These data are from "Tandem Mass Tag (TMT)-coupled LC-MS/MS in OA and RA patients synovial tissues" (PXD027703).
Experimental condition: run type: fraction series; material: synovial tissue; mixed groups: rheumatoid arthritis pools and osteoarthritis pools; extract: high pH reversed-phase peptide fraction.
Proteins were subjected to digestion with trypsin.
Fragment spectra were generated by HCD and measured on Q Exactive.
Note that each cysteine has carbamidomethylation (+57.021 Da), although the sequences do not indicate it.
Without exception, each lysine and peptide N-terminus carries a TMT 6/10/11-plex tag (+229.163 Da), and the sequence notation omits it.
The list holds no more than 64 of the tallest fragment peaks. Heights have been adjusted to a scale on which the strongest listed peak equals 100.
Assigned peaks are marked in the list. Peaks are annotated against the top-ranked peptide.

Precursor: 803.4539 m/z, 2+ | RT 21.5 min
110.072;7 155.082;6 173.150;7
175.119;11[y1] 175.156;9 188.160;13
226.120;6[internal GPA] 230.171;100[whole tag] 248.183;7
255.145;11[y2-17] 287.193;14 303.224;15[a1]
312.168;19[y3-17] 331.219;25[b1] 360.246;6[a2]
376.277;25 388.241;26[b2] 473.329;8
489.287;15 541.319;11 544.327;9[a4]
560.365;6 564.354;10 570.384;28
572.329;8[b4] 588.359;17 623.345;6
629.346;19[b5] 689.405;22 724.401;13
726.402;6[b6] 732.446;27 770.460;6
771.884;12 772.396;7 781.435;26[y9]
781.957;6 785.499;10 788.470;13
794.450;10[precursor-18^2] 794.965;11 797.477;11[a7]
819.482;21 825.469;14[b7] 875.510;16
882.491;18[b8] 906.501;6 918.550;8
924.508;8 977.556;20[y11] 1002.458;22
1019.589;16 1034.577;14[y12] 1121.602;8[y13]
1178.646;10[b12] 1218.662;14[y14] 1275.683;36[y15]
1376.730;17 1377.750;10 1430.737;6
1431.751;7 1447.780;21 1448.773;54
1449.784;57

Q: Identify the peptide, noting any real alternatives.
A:
1) TGPSGPVGPAGAVGPR - almost certain, 99%

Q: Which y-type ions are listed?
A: y1, y9, y11, y12, y13, y14 and y15.

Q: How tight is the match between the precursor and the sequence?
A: +5.9 ppm, based on a calculated m/z of 803.4491.

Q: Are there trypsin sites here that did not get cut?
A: No.